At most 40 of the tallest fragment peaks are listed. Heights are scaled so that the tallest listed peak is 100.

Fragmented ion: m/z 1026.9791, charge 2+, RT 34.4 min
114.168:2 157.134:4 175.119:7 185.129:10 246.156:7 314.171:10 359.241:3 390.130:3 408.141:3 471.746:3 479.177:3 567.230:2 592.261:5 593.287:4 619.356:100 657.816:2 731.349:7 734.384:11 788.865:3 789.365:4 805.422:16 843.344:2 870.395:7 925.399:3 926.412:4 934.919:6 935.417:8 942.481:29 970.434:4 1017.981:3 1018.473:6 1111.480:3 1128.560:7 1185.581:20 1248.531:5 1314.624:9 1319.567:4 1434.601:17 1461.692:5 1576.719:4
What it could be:
  LAEYDFEGWHADPYIAR [0.99]
Modified residues: none
Molecular formula: C96H129N23O28
Calculated mass: 2051.9377 Da
Precursor error: +2.9 ppm
Share of listed intensity explained: 96%
Backbone bonds with an ion: 15 of 16
Protein: Peptidase M1 membrane alanine aminopeptidase (Celly_1304, F0RH91)
Residues: 185-201
Taxon: Cellulophaga lytica
Observed mass: 2051.944 Da
What each peak is: 157.134 is a2; 175.119 is y1; 185.129 is b2; 246.156 is y2; 314.171 is b3; 359.241 is y3; 390.130 is internal EYD-H2O; 408.141 is internal EYD; 471.746 is y8^2; 479.177 is internal AEYD; 592.261 is b5; 619.356 is y5; 657.816 is y11^2; 731.349 is y12^2; 734.384 is y6; 788.865 is y13^2; 789.365 is y13^2 M+1; 805.422 is y7; 870.395 is y14^2; 925.399 is b8; 934.919 is y15^2; 935.417 is y15^2 M+1; 942.481 is y8; 970.434 is y16^2; 1017.981 is precursor-H2O^2; 1018.473 is precursor-NH3^2; 1111.480 is b9; 1128.560 is y9; 1185.581 is y10; 1248.531 is b10; 1314.624 is y11; 1319.567 is b11; 1434.601 is b12; 1461.692 is y12; 1576.719 is y13

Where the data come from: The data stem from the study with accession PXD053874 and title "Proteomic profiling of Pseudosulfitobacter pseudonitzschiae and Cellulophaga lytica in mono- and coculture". Species in the dataset: Cellulophaga lytica and Pseudosulfitobacter pseudonitzschiae. Sample conditions: material: cells from agar colonies; medium: RMAR agar (1.2% agar). The protease here was trypsin. Fragmentation: HCD; instrument: Orbitrap Exploris 480.